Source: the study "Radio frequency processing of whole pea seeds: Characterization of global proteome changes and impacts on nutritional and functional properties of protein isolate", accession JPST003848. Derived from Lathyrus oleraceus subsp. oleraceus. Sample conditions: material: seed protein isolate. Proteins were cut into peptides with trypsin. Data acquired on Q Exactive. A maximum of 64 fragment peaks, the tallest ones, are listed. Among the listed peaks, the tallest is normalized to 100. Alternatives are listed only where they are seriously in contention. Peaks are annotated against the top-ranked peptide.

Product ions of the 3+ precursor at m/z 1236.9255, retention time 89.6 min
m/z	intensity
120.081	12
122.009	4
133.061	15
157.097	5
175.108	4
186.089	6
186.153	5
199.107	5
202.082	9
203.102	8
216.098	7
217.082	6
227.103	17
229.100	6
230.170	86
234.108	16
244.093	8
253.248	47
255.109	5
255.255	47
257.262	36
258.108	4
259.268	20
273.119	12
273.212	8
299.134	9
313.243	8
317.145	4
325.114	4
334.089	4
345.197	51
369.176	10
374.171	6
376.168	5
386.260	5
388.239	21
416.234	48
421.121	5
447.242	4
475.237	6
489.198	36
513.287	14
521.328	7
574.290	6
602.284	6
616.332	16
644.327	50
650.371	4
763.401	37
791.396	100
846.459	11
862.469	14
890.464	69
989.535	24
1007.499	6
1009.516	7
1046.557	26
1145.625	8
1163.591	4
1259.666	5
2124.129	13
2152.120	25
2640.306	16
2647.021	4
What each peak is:
mz,ion
120.081,immonium F
133.061,y1
157.097,int. VG
175.108,int. TT-CO
186.089,int. NA
199.107,int. PE-CO
202.082,int. SN
203.102,int. TT
216.098,y2-H2O
217.082,y2-NH3
227.103,int. PE
229.100,int. PM
230.170,cleaved tag
234.108,y2
244.093,int. NE
255.109,int. SNA-H2O
273.119,int. SNA
317.145,y3-H2O
345.197,b1
374.171,int. PEF
376.168,int. PMF
388.239,a2
416.234,b2
475.237,int. PMFV
489.198,int. PEFD
513.287,b3
521.328,int. YK[+229.1629]
602.284,int. PEFDI
616.332,a4
644.327,b4
650.371,int. EYK[+229.1629]
763.401,a5
791.396,b5
862.469,a6
890.464,b6
989.535,b7
1046.557,b8
1145.625,b9
1259.666,b10
2124.129,a15
2152.120,b15
2640.306,b19
Hits: {"[+229.1629]-DAPMFVVGVNENEYK[+229.1629]PEFDIISNASC[+45.9877]TTN": "fairly confident"}